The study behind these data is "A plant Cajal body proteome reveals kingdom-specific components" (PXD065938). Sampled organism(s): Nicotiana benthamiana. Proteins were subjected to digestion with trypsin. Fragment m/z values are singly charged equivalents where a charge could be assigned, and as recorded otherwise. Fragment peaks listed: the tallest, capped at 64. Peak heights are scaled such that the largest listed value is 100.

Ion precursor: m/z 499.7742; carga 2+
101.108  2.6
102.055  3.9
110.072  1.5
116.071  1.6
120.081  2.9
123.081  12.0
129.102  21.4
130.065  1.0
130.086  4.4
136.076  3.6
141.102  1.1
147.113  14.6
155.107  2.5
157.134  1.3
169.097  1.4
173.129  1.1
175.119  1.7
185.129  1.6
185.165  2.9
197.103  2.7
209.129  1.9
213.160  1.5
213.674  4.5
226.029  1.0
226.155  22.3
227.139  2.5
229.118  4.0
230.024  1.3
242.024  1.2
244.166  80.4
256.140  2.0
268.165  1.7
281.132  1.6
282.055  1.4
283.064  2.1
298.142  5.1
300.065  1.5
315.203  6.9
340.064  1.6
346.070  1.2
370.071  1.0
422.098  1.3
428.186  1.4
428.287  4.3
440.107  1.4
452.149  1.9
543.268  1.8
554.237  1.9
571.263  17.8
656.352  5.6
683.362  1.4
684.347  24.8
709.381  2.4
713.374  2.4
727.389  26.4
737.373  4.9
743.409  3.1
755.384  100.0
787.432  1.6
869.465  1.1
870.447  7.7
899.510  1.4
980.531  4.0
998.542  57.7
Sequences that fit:
1. (ac)-GRWELAPK - more likely than not
Neutral mass: 997.534 Da
Explained peaks:
101.108  2.6 (imm K)
102.055  3.9 (imm E)
110.072  1.5 (n/a)
116.071  1.6 (n/a)
120.081  2.9 (n/a)
123.081  12.0 (n/a)
129.102  21.4 (y1-H2O+)
130.065  1.0 (n/a)
130.086  4.4 (y1-NH3+)
136.076  3.6 (n/a)
141.102  1.1 (int(AP-CO))
147.113  14.6 (y1+)
155.107  2.5 (n/a)
157.134  1.3 (int(LA-CO))
169.097  1.4 (int(AP))
173.129  1.1 (n/a)
175.119  1.7 (n/a)
185.129  1.6 (int(LA))
185.165  2.9 (n/a)
197.103  2.7 (n/a)
209.129  1.9 (n/a)
213.160  1.5 (n/a)
213.674  4.5 (n/a)
226.029  1.0 (n/a)
226.155  22.3 (y2-H2O+)
227.139  2.5 (y2-NH3+)
229.118  4.0 (n/a)
230.024  1.3 (n/a)
242.024  1.2 (n/a)
244.166  80.4 (y2+)
256.140  2.0 (b2+)
268.165  1.7 (n/a)
281.132  1.6 (n/a)
282.055  1.4 (n/a)
283.064  2.1 (n/a)
298.142  5.1 (n/a)
300.065  1.5 (n/a)
315.203  6.9 (y3+)
340.064  1.6 (n/a)
346.070  1.2 (n/a)
370.071  1.0 (n/a)
422.098  1.3 (n/a)
428.186  1.4 (n/a)
428.287  4.3 (y4+)
440.107  1.4 (n/a)
452.149  1.9 (n/a)
543.268  1.8 (a4+)
554.237  1.9 (b4-NH3+)
571.263  17.8 (b4+)
656.352  5.6 (a5+)
683.362  1.4 (n/a)
684.347  24.8 (b5+)
709.381  2.4 (n/a)
713.374  2.4 (n/a)
727.389  26.4 (a6+)
737.373  4.9 (b6-H2O+)
743.409  3.1 (y6+)
755.384  100.0 (b6+)
787.432  1.6 (n/a)
869.465  1.1 (n/a)
870.447  7.7 (n/a)
899.510  1.4 (y7+)
980.531  4.0 (n/a)
998.542  57.7 (p+)